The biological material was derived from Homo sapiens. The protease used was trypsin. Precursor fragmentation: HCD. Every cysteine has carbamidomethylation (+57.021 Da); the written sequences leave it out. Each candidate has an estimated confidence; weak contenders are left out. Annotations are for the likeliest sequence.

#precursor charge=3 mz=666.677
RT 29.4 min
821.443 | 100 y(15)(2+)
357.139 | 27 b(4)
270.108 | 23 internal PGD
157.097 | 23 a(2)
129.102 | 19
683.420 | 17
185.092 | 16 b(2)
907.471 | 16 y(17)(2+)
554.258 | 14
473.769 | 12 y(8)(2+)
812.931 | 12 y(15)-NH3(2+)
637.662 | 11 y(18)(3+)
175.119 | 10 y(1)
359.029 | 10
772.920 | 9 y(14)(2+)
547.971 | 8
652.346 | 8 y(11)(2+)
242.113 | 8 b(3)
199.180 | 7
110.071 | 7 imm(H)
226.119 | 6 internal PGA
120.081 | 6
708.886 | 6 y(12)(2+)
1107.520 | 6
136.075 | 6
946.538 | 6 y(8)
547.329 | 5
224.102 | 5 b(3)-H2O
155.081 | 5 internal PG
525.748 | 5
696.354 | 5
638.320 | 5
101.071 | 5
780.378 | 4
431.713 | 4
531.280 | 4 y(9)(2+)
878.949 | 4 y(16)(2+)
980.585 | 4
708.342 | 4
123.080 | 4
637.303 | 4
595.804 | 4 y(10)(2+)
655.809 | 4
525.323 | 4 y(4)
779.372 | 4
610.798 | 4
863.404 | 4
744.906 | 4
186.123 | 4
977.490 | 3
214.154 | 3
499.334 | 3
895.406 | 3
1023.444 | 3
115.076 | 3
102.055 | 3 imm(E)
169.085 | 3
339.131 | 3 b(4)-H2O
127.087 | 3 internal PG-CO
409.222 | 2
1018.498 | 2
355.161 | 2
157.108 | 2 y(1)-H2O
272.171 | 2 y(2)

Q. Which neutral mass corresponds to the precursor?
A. 1997.009 Da, which is the difference m/z − 1.00728 multiplied by 3.

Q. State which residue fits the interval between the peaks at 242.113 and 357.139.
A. Taking the difference yields 115.026, in agreement with aspartate (D), residue mass 115.027.

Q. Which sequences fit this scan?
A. SPGDPGALLEDVAHNPRPR
Confidence: 99%
Competing matches: none found